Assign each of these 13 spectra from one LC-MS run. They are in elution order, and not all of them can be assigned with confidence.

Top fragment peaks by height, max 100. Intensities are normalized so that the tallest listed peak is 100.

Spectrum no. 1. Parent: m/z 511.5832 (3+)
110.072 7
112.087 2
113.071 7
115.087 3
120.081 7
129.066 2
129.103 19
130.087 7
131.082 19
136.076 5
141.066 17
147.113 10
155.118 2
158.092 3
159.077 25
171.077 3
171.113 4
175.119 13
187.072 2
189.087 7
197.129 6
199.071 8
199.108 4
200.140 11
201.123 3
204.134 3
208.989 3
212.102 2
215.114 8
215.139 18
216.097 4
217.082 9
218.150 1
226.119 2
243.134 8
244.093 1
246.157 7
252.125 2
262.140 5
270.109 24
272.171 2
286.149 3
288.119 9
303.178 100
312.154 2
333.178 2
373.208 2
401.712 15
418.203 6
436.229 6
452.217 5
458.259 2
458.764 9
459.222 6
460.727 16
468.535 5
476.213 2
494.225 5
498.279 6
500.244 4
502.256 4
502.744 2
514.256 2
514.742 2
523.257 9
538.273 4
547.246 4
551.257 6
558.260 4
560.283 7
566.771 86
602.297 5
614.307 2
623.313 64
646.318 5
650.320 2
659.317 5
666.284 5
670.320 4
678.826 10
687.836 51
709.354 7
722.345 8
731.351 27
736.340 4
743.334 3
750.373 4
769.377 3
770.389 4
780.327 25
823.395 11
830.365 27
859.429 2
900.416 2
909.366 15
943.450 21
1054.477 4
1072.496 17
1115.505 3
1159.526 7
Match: ASEISQDRVED(+57.02)AR
Confidence in the match: 30%
Peak identities: imm(R-NH3) = 112.09, a2 = 131.08, b2-H2O = 141.07, y1-NH3 = 158.09, b2 = 159.08, y1 = 175.12, int. SE-CO = 189.09, int. SE-H2O = 199.07, int. IS = 201.12, int. EI-CO = 215.14, int. SQ = 216.10, int. SE = 217.08, int. EI = 243.13, int. QD = 244.09, y2 = 246.16, b3-H2O = 270.11, b3 = 288.12, y6^2 = 401.71, y3 = 418.20, y7^2 = 459.22, int. DRVE = 500.24, y8-H2O^2 = 514.26, y8-NH3^2 = 514.74, y8^2 = 523.26, y4 = 547.25, y9^2 = 566.77, y10-H2O^2 = 614.31, y10^2 = 623.31, y5 = 646.32, y11-H2O^2 = 678.83, y11^2 = 687.84, y12-H2O^2 = 722.35, y12^2 = 731.35, y7-NH3 = 900.42, y9-NH3 = 1115.51

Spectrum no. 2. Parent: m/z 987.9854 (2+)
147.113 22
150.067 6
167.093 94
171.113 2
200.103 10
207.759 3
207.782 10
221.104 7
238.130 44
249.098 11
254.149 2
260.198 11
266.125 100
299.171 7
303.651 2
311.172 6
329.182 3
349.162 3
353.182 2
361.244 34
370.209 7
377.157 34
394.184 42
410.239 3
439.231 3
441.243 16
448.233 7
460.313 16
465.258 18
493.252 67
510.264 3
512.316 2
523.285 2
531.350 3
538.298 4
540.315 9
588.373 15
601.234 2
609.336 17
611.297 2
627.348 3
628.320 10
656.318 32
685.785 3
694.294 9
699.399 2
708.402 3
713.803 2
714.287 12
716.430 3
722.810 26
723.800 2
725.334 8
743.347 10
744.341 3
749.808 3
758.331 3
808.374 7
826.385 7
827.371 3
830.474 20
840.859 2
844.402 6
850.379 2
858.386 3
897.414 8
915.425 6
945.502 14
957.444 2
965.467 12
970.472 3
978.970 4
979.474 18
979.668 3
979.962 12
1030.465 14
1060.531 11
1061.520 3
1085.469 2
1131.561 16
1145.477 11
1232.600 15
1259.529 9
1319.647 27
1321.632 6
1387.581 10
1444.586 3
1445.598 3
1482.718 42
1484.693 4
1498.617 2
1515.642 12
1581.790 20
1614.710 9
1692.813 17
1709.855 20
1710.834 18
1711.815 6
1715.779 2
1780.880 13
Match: H(+57.02)AQVYSTADDNQGAVTIK
Confidence in the match: 85%
Close rivals: (+57.02)-HAQVYSTADDNQGAVTIK (confidence 5%)
Positional isomers that this scan does not fully resolve.
Mods: carbamidomethylation on H1; Elemental formula: C83H131N25O31; Bond coverage: 17 of 17; Order taken from the database: none
Peak identities under the best match: y1 = 147.11, a1 = 167.09, int. AV = 171.11, int. AQ = 200.10, a2 = 238.13, y2 = 260.20, b2 = 266.13, int. AQV = 299.17, int. GAVT = 329.18, y3 = 361.24, b3-NH3 = 377.16, b3 = 394.18, y4 = 460.31, a4 = 465.26, b4 = 493.25, y5 = 531.35, y6 = 588.37, a5 = 628.32, b5 = 656.32, b12-NH3^2 = 685.79, b12^2 = 694.29, y7-NH3 = 699.40, b13-H2O^2 = 713.80, b13-NH3^2 = 714.29, y7 = 716.43, b13^2 = 722.81, b6-H2O = 725.33, b6 = 743.35, b14-NH3^2 = 749.81, b14^2 = 758.33, b7-H2O = 826.39, b7-NH3 = 827.37, y8 = 830.47, b7 = 844.40, b16^2 = 858.39, b8-H2O = 897.41, b8 = 915.43, y9 = 945.50, prec-H2O^2 = 978.97, prec-NH3^2 = 979.47, b9 = 1030.47, y10 = 1060.53, y11 = 1131.56, b10 = 1145.48, y12 = 1232.60, b11 = 1259.53, y13 = 1319.65, b12 = 1387.58, b13 = 1444.59, b13 13C = 1445.60, y14 = 1482.72, b14-NH3 = 1498.62, b14 = 1515.64, y15 = 1581.79, b15 = 1614.71, y16-NH3 = 1692.81, y16 = 1709.86, b16 = 1715.78, y17 = 1780.88

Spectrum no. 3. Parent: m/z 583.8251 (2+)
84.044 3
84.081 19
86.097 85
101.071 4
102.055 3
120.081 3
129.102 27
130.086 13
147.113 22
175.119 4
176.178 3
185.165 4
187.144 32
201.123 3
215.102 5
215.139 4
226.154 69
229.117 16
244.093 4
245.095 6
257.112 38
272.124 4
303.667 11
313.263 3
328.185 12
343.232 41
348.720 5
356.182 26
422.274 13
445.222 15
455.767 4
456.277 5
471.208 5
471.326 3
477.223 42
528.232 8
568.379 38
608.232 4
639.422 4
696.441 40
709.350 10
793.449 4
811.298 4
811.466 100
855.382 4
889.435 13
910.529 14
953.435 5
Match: (+27.99)-DLVDGAPKPVK
Confidence in the match: 85%
Mods: formylation on the N-terminus; Elemental formula: C52H87N13O17; Bond coverage: 8 of 10; Order taken from the database: D1-L2, P9-V10
Peak identities: imm(K-NH3) = 84.08, imm(L/I) = 86.10, y1-H2O = 129.10, y1-NH3 = 130.09, y1 = 147.11, int. VD = 215.10, int. PK = 226.15, a2 = 229.12, int. DGA = 244.09, b2 = 257.11, int. VDG = 272.12, a3 = 328.19, y3 = 343.23, y7^2 = 348.72, b3 = 356.18, int. PKPV = 422.27, y9^2 = 455.77, b4 = 471.21, y4 = 471.33, b5 = 528.23, y5 = 568.38, y6 = 639.42, y7 = 696.44, y8-H2O = 793.45, y8 = 811.47, y9 = 910.53

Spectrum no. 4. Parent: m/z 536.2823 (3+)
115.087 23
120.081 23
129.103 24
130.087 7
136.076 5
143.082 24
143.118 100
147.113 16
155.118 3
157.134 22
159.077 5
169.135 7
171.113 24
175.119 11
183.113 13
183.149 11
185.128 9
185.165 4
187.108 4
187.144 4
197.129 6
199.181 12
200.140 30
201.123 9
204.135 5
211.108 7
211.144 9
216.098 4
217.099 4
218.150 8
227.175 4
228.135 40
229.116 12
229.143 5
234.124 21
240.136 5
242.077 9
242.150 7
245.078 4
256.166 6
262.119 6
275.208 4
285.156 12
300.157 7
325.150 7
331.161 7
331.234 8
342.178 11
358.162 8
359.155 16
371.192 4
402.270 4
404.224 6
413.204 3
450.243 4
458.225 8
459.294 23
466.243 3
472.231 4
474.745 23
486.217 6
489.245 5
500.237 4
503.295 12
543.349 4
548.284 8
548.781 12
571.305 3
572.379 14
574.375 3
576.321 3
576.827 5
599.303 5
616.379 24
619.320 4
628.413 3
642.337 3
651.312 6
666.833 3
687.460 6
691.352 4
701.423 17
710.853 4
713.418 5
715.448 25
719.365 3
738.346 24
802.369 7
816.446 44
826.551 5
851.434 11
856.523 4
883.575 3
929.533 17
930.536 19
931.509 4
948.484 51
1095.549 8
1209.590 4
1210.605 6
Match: not identified

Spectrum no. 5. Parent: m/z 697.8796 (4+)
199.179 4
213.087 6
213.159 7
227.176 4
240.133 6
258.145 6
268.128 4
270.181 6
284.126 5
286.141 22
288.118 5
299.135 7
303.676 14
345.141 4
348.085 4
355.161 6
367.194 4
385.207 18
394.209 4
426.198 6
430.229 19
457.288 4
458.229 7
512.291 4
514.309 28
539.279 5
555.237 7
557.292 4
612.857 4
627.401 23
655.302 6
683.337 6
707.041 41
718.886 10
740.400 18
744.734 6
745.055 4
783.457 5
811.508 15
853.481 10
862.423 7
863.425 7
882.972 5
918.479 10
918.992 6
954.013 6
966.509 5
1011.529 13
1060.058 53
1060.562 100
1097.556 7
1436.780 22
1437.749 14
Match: (+27.99)-TASGIVIPDAAAEKPDQGEVLAIGPGKR
Confidence in the match: 35%
Close rivals: TAS(+27.99)GIVIPDAAAEKPDQGEVLAIGPGKR (confidence 35%); T(+27.99)ASGIVIPDAAAEKPDQGEVLAIGPGKR (confidence 20%)
Positional isomers that this scan does not fully resolve.
Peak identities under the best match: int. PD = 213.09, int. IV = 213.16, int. EK-H2O = 240.13, int. EK = 258.15, int. GEV-H2O = 268.13, int. GIV = 270.18, int. PDA = 284.13, int. GEV = 286.14, b3 = 288.12, b4 = 345.14, int. PDAA = 355.16, int. PDAAA = 426.20, a5 = 430.23, y4 = 457.29, b5 = 458.23, y5 = 514.31, b6-H2O = 539.28, int. PDAAAE = 555.24, b6 = 557.29, y12^2 = 612.86, y6 = 627.40, y21^3 = 707.04, y14^2 = 718.89, y22^3 = 744.73, y8 = 811.51, y17^2 = 882.97, y19^2 = 954.01, y20^2 = 1011.53, y21^2 = 1060.06, y21^2 13C = 1060.56, y14 = 1436.78

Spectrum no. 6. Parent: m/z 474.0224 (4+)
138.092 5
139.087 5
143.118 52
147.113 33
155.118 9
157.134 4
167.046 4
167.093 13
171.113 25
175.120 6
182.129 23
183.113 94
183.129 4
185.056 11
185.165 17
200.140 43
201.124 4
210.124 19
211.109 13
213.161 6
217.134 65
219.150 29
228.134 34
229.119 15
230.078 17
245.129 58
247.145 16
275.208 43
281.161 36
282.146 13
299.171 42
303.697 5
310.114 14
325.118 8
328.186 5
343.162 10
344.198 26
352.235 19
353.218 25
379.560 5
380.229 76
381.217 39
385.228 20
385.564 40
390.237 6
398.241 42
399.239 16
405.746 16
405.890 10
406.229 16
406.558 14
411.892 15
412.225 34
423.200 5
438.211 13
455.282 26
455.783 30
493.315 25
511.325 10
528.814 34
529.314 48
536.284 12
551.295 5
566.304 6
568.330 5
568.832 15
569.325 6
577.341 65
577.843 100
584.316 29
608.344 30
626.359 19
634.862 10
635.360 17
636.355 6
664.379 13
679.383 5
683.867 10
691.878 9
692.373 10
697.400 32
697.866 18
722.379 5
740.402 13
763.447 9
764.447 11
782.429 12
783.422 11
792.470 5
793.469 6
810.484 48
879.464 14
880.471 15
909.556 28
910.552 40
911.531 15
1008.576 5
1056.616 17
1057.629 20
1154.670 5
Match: QVAVLDNPFVLLH(+57.02)DKK
Confidence in the match: 85%
Close rivals: QVAVLDNPFVLLHD(+57.02)KK (confidence 5%)
Positional isomers that this scan does not fully resolve.
Mods: carbamidomethylation on H13; Elemental formula: C87H141N23O24; Bond coverage: 13 of 15; Order taken from the database: Q1-V2, D6-N7
Peak identities under the best match: int. VA-CO = 143.12, y1 = 147.11, int. VA = 171.11, int. VL-CO = 185.17, a2 = 200.14, int. LD-CO = 201.12, b2-H2O = 210.12, b2-NH3 = 211.11, int. VL = 213.16, int. PF-CO = 217.13, int. FV-CO = 219.15, b2 = 228.13, int. LD = 229.12, int. DN = 230.08, int. PF = 245.13, int. FV = 247.15, y2 = 275.21, b3-H2O = 281.16, b3-NH3 = 282.15, b3 = 299.17, int. H(+57.02)D = 310.11, int. VLD = 328.19, int. LDN = 343.16, int. PFV = 344.20, b4-H2O = 380.23, b4-NH3 = 381.22, y9^3 = 385.23, y3 = 390.24, b4 = 398.24, y6^2 = 405.75, int. LH(+57.02)D = 423.20, int. H(+57.02)DK = 438.21, y7^2 = 455.28, y7^2 13C = 455.78, b5-H2O = 493.32, b5 = 511.33, y8^2 = 528.81, int. LLH(+57.02)D = 536.28, int. LH(+57.02)DK = 551.30, y4-H2O = 566.30, y9-H2O^2 = 568.33, y9-NH3^2 = 568.83, y9^2 = 577.34, y4 = 584.32, b6-H2O = 608.34, y11^2 = 691.88, y5 = 697.40, b7-H2O = 722.38, b7 = 740.40, int. PFVLLH(+57.02) = 764.45, y6-H2O = 792.47, y6 = 810.48, y7 = 909.56, y8 = 1056.62, y8 13C = 1057.63

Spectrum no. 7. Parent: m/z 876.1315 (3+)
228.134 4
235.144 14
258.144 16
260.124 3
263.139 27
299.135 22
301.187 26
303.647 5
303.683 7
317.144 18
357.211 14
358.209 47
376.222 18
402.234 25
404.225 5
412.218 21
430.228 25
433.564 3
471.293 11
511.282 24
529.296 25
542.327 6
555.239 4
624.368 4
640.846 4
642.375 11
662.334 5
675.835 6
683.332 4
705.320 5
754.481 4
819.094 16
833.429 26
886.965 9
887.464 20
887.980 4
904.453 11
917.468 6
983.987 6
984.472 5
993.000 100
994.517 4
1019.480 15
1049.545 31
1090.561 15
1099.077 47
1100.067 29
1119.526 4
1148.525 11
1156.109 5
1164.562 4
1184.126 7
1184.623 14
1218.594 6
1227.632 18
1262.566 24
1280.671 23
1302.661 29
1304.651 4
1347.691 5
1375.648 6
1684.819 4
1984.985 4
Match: TASGIVIPDAAAEKPDQGEVLAIGPGK + a sodium ion in place of a proton (+21.982 Da) (site open)
Confidence in the match: 90%
Peak identities: int. SGI = 258.14, b3 = 260.12, b4-H2O = 299.14, y3 = 301.19, b4 = 317.14, int. SGIV = 357.21, y4 = 358.21, a5 = 402.23, b5-H2O = 412.22, b5 = 430.23, y5 = 471.29, b6-H2O = 511.28, b6 = 529.30, y6 = 542.33, b7-H2O = 624.37, y13^2 = 640.85, b7 = 642.38, y8 = 754.48, y18^2 = 886.97, y18^2 13C = 887.46, y20-H2O^2 = 983.99, y20-NH3^2 = 984.47, y20^2 = 993.00, y21^2 = 1049.55, y22-NH3^2 = 1090.56, y22^2 = 1099.08, y24^2 = 1184.13, y24^2 13C = 1184.62, b13 = 1218.59, y25^2 = 1227.63, y13 = 1280.67, y20 = 1984.99

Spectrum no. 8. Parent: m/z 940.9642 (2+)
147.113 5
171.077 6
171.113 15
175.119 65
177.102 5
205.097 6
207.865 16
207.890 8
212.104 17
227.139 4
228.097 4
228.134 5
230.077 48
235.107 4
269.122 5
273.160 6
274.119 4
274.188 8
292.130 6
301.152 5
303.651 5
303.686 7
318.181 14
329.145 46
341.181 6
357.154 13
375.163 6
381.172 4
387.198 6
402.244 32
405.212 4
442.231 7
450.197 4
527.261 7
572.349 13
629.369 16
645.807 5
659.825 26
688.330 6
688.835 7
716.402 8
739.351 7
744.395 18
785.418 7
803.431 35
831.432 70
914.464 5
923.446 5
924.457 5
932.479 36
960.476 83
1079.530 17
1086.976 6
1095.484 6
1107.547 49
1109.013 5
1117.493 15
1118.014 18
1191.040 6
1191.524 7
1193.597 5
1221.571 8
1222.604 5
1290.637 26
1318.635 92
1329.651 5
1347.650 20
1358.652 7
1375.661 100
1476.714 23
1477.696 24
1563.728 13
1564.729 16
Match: IGFSTGPNFESS(+27.99)GGIQVR
Confidence in the match: 45%
Close rivals: IGFSTGPNFES(+27.99)SGGIQVR (confidence 20%); IGFST(+27.99)GPNFESSGGIQVR (confidence 5%)
Positional isomers that this scan does not fully resolve.
Peak identities under the best match: b2 = 171.11, y1 = 175.12, int. GF-CO = 177.10, int. GF = 205.10, int. PN = 212.10, int. QV = 228.13, int. S(+27.99)GG = 230.08, int. FS = 235.11, int. GPN = 269.12, int. GFS-H2O = 274.12, y2 = 274.19, int. GFS = 292.13, b3 = 318.18, b4-H2O = 387.20, y3 = 402.24, b4 = 405.21, y5 = 572.35, y6 = 629.37, y12^2 = 659.83, y13^2 = 688.33, y13^2 13C = 688.84, y7 = 744.40, y8 = 831.43, y9 = 960.48, y10 = 1107.55, y11 = 1221.57, y12 = 1318.64, y13-NH3 = 1358.65, y13 = 1375.66, y14 = 1476.71, y15 = 1563.73, y15 13C = 1564.73

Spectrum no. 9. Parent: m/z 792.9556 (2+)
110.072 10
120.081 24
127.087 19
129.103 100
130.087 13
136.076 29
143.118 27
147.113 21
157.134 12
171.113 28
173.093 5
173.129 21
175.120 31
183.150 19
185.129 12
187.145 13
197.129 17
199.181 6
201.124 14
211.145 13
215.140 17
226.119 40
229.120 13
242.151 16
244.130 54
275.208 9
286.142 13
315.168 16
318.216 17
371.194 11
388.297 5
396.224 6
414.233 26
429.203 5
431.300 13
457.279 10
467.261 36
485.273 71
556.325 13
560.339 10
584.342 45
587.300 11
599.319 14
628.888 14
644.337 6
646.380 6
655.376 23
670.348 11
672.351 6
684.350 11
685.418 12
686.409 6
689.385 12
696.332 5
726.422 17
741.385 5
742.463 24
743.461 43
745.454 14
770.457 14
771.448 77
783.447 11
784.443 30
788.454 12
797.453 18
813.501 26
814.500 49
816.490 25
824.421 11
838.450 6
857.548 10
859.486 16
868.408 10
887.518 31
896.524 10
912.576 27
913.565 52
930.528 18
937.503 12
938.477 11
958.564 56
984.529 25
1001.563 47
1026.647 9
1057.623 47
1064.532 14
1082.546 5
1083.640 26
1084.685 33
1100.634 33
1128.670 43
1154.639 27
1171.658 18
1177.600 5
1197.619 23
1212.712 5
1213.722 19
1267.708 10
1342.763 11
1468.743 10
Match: GIDKAVAAAVEELK(+43.01)K
Confidence in the match: 85%
Mods: carbamylation on K14; Elemental formula: C69H121N19O23; Bond coverage: 13 of 14; Order taken from the database: G1-I2
Peak identities: y1-H2O = 129.10, y1-NH3 = 130.09, a2 = 143.12, y1 = 147.11, b2 = 171.11, int. AVA = 242.15, b3 = 286.14, int. DKA = 315.17, y2 = 318.22, int. AAVE = 371.19, b4-H2O = 396.22, b4 = 414.23, y3 = 431.30, a5 = 457.28, b5-H2O = 467.26, b5 = 485.27, y4 = 560.34, b6 = 584.34, b7 = 655.38, y5-NH3 = 672.35, y5 = 689.39, b8 = 726.42, prec-NH3^2 = 784.44, y6 = 788.45, b9 = 797.45, y7 = 859.49, b10 = 896.52, y8 = 930.53, y9-NH3 = 984.53, y9 = 1001.56, y10 = 1100.63, y11-NH3 = 1154.64, y11 = 1171.66, b13 = 1267.71

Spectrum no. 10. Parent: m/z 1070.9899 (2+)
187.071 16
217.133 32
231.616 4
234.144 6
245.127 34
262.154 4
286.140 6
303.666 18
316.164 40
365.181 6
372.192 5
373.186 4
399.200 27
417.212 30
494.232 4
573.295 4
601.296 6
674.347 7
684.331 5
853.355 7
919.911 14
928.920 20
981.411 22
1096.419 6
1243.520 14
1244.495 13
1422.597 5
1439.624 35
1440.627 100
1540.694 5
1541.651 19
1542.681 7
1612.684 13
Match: EGVPFATPVFDGATEEE(+14.02)M(+15.99)GK
Confidence in the match: 15%
Close rivals: EGVPFATPVFDGATEE(+14.02)EM(+15.99)GK (confidence 10%); EGVPFATPVFDGATE(+14.02)EEM(+15.99)GK (confidence 10%)
Positional isomers that this scan does not fully resolve.
Peak identities under the best match: b2 = 187.07, b3 = 286.14, int. PFA = 316.16, b4-H2O = 365.18, int. PFAT = 417.21, y4 = 494.23, b6 = 601.30, b7-H2O = 684.33, y7 = 853.36, y17-NH3^2 = 919.91, y9 = 981.41, y11 = 1243.52, y13-NH3 = 1422.60, y13 = 1439.62, y14 = 1540.69

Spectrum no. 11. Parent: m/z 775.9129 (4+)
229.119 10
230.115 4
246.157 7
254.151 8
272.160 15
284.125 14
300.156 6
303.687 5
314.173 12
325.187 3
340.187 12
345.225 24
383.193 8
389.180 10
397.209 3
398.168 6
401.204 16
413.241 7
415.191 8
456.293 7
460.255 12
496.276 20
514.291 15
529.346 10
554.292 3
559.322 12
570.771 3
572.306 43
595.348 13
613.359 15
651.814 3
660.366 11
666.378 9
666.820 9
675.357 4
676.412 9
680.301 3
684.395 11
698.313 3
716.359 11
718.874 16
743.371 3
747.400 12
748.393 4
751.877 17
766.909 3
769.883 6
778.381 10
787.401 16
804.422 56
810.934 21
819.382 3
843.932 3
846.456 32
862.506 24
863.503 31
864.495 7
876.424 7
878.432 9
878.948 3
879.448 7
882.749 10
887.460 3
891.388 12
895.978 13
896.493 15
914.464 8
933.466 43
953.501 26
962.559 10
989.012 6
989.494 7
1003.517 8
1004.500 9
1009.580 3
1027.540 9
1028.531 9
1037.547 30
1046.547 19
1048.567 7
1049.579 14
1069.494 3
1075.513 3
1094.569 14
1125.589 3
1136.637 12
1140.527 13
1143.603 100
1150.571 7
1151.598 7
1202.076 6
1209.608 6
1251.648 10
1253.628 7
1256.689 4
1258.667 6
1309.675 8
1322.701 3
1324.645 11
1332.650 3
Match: unknown

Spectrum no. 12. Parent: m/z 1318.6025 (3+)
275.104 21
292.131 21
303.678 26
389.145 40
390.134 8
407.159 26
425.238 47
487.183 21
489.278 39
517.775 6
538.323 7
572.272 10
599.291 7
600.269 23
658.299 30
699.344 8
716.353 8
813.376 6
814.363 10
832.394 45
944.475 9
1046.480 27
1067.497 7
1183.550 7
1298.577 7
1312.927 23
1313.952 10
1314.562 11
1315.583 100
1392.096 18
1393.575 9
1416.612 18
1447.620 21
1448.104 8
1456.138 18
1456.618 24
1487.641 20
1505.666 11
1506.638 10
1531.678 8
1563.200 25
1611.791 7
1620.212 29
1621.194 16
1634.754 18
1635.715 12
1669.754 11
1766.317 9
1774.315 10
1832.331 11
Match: QYDPIVDLVQGVTADNYFGSVFATPGDVDNNDNSLR + a calcium ion in place of two protons (+37.947 Da) (site open)
Confidence in the match: 40%
Peak identities: b2-NH3 = 275.10, b2 = 292.13, b3-H2O = 389.15, b3-NH3 = 390.13, b3 = 407.16, int. DPIV = 425.24, b4-NH3 = 487.18, y4 = 489.28, int. PIVDL = 538.32, b5-H2O = 599.29, b5-NH3 = 600.27, y12^2 = 658.30, b6-NH3 = 699.34, b6 = 716.35, b7-H2O = 813.38, b7-NH3 = 814.36, y7 = 832.39, b8 = 944.48, y9 = 1046.48, y12-NH3 = 1298.58, prec-NH3^3 = 1312.93, y12 = 1315.58, y26^2 = 1392.10, y13 = 1416.61, y27-NH3^2 = 1447.62, y27^2 = 1456.14, y28^2 = 1505.67, y15 = 1634.75, b15-NH3 = 1635.72, y33^2 = 1774.32

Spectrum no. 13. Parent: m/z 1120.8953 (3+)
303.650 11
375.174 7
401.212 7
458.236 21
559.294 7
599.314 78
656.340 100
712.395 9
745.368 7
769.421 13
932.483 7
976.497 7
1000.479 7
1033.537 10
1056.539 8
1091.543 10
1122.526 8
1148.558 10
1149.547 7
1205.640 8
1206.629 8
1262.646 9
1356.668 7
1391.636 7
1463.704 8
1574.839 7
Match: LALEGDTGELGEVAIM(+15.99)NLADALDTYIPTPE(+57.02)R
Confidence in the match: 40%
Peak identities: int. IM(+15.99)N = 375.17, y3 = 458.24, y4 = 559.29, b6 = 599.31, y5 = 656.34, y6 = 769.42, y7 = 932.48, y8 = 1033.54, b11 = 1056.54, y9 = 1148.56

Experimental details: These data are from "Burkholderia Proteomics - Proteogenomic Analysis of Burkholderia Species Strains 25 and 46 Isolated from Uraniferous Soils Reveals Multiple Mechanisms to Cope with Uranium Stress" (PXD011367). This one is from Burkholderia sp. H5.7(2011). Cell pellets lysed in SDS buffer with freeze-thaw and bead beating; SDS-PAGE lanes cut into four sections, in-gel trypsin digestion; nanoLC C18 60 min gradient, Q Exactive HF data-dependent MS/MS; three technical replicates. The sample: strain: SRS-46; genome: SAMN08567954; material: cells; treatment: untreated (no uranium); dose: 0 µM uranium; time: 1 day; medium: 4 M medium with 0.04% yeast extract. Protease for the digest: trypsin.